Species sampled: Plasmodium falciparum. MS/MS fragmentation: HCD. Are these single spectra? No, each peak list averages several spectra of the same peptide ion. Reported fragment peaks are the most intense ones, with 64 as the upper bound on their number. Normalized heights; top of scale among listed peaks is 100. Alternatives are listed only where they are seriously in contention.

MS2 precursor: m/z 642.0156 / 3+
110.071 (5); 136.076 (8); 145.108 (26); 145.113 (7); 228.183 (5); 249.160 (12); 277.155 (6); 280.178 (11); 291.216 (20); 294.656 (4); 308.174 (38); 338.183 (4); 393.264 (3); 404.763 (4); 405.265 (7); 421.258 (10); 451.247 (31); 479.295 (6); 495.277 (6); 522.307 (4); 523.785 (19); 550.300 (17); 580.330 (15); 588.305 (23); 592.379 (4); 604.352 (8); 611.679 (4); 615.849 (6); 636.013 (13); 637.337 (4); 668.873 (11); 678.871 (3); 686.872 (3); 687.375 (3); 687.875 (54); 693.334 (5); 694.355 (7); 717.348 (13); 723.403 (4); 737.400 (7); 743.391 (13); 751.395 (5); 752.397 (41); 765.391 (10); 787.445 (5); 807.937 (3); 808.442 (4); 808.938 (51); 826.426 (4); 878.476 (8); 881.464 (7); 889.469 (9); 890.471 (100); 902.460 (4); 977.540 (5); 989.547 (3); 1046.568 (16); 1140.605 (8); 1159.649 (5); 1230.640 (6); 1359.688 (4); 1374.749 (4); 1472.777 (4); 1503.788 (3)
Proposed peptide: [+144.1021]-YIESGALGK[+144.1021]EHC[+57.0215]K[+144.1021] - confident
Calculated mass: 1923.0250 Da | Bond coverage: 12 of 12
Peak assignments:
y_10 2+	687.875
y_12 2+	808.938
y_11 2+	752.397
b_1	308.174
y_2	451.247
whole tag	145.108
y_3	588.305
y_1	291.216
y_6 2+	523.785
b_3	550.300
y_6	1046.568
y_7 2+	580.330
precursor-H2O 3+	636.013
y_11-H2O 2+	743.391
y_4	717.348
b_10 2+	668.873
a_1	280.178
b_2	421.258
b_6	765.391
b_7	878.476
imm Y	136.076
b_9 2+	604.352
b_5	694.355
b_11 2+	737.400
y_8 2+	615.849
y_5 2+	495.277
imm H	110.071
y_7	1159.649
b_4	637.337
y_10	1374.749
a_3	522.307
y_3 2+	294.656
y_5	989.547
y_11	1503.788
a_2	393.264
y_10-H2O 2+	678.871